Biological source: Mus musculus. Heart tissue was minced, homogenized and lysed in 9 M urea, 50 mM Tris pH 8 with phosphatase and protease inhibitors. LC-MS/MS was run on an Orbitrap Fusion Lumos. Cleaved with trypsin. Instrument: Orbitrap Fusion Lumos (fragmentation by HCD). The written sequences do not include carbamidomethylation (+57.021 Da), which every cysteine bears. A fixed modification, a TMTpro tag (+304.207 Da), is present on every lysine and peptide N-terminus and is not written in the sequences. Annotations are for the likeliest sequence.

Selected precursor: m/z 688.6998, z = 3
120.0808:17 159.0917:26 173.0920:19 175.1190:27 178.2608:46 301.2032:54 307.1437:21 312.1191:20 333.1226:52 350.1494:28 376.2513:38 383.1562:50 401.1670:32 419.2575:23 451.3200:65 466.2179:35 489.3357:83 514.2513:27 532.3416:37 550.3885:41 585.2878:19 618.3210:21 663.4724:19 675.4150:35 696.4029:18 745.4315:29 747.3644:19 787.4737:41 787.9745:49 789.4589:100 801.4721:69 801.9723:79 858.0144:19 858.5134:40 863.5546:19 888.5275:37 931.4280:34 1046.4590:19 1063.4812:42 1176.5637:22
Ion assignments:
| m/z | ion |
|---|---|
| 175.12 | y(1) |
| 618.32 | y(5) |
| 747.36 | y(6) |
| 1063.48 | y(8) |
| 1176.56 | y(9) |
| 376.25 | b(1) |
| 489.34 | b(2) |
| 675.42 | b(3) |
| 789.46 | b(4) |
| 888.53 | b(5) |
| 931.43 | y(7)-H2O |
| 466.22 | y(7)-H2O++ |
| 1046.46 | y(8)-NH3 |
| 159.09 | immonium W |
Ranking:
  AIWNVINW(ox)ENVTER (moderate, 75%)
Measured neutral mass: 2063.078 Da